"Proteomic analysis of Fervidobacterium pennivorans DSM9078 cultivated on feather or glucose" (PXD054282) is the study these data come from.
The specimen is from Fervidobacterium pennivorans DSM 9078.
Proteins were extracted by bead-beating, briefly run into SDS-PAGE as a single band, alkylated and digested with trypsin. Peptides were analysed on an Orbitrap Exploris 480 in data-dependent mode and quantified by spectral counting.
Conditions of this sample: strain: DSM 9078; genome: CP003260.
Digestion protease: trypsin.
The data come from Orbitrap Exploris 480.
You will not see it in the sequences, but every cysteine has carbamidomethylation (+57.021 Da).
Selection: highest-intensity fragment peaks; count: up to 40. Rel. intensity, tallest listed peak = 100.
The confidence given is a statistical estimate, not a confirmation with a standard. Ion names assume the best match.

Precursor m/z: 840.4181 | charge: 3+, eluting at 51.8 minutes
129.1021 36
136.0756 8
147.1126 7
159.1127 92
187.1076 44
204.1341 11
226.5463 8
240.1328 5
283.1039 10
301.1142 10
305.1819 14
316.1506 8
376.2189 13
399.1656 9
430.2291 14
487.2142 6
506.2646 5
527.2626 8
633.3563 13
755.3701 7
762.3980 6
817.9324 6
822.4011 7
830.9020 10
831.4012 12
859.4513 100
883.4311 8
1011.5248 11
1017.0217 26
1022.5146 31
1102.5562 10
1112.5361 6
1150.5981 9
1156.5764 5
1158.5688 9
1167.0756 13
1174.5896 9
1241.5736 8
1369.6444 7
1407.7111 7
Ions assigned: y1+ at 147.1126, y2+ at 204.1341, y3+ at 305.1819, y4+ at 376.2189, y7+ at 633.3563, y8+ at 762.3980, y9+ at 859.4513, y9++ at 430.2291, y10+ at 1022.5146, y13+ at 1407.7111, y18++ at 1017.0217, y20++ at 1102.5562, y21++ at 1167.0756, b2+ at 187.1076, b3+ at 316.1506, b5+ at 487.2142, b10+ at 1112.5361, b11+ at 1241.5736, b12+ at 1369.6444, b14++ at 830.9020, b21++ at 1158.5688, y1-H2O+ at 129.1021, a2+ at 159.1127, int(EGN-H2O) at 283.1039, int(EGN) at 301.1142, int(PWD) at 399.1656, int(PWDK) at 527.2626, int(PWDKVE) at 755.3701, imm Y at 136.0756, b14++ 13C at 831.4012
Call: SVEGNPWDKVEQKYPEGSIATGK
Confidence: 0.99
Molecular formula: C111H171N29O38; Intensity explained: 88%; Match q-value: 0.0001; Protein match: (E)-4-hydroxy-3-methyl-but-2-enyl pyrophosphate reductase (Ferpe_1885, H9UEJ1); Taxon: Fervidobacterium pennivorans; Precursor neutral mass: 2518.232 Da; Order not shown by the fragments: S1-V2, G4-N5, P6-V10, G17-I19